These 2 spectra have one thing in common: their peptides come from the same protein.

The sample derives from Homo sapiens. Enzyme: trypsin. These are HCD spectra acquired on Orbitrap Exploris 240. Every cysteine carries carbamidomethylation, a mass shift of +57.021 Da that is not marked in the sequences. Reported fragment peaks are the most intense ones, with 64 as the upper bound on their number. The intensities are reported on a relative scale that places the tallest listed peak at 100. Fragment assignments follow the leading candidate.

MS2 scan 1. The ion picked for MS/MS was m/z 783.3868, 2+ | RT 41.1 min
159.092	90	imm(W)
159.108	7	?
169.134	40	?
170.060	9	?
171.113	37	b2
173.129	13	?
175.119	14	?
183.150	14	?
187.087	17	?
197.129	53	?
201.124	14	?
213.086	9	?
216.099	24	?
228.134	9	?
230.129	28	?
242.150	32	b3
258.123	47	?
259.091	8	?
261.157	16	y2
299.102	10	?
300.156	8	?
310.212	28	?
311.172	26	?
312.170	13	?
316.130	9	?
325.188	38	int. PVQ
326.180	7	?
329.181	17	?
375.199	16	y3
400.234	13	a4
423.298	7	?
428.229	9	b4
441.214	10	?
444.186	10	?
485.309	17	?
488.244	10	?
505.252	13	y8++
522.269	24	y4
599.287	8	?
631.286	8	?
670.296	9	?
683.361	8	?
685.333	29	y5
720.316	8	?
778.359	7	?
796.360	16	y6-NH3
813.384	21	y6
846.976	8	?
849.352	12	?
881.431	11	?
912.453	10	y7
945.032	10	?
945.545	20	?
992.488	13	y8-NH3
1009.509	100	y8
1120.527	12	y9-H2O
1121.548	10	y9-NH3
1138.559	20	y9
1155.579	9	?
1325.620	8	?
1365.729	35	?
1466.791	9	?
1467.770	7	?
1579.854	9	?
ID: GIAWEPVQYFNNK 99%

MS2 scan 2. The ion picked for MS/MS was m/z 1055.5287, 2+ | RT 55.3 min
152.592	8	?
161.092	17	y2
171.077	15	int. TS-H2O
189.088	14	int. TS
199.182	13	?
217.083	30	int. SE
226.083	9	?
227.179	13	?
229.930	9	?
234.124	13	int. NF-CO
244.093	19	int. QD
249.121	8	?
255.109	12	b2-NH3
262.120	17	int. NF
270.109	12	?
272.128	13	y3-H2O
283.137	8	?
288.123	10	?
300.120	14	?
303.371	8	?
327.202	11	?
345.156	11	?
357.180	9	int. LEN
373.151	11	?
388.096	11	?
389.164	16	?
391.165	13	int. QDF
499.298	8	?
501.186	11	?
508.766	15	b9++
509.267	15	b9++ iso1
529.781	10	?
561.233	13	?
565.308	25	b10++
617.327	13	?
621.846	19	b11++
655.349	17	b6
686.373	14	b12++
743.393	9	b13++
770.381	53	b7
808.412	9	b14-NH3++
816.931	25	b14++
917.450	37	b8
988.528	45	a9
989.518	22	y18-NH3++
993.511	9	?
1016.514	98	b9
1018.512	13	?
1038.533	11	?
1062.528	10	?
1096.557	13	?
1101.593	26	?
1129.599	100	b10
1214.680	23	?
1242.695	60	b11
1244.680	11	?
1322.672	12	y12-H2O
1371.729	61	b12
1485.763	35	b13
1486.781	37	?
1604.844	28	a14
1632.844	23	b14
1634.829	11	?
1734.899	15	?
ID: DRVGVQDFVLLENFTSEAA 99%

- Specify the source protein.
  Unconventional myosin-Ic (MYO1C, O00159).

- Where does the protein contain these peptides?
  DRVGVQDFVLLENFTSEAA (44-62), GIAWEPVQYFNNK (465-477).

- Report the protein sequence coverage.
  Coverage 3% (32/1063 residues).